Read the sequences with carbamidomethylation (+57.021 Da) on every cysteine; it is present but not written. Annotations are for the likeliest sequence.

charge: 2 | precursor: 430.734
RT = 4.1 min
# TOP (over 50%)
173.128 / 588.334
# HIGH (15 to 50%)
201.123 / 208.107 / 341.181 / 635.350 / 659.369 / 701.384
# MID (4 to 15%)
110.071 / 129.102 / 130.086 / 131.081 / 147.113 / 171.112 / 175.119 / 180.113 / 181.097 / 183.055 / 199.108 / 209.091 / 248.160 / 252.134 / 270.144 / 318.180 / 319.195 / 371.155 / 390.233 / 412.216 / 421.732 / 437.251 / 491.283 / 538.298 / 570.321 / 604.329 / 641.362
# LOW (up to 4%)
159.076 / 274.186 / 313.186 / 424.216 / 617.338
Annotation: 175.119 (y(1)), 208.107 (b(2)-H2O), 209.091 (b(2)-NH3), 274.186 (y(2)), 318.180 (y(5)++), 421.732 (prec-H2O++), 424.216 (b(4)), 437.251 (y(3)), 538.298 (y(4)), 617.338 (y(5)-H2O), 635.350 (y(5))
Suggested sequence: QPPTYVR, 99%
Share of listed intensity explained: 21%
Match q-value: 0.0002
Precursor neutral mass: 859.453 Da
Residues the ladder does not order: Q1-P2

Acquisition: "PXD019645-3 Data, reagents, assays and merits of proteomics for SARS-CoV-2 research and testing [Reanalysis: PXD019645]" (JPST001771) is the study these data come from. Conditions of this sample: material: cells. Cleavage enzyme: trypsin. What were the spectra measured on? Orbitrap Fusion Lumos.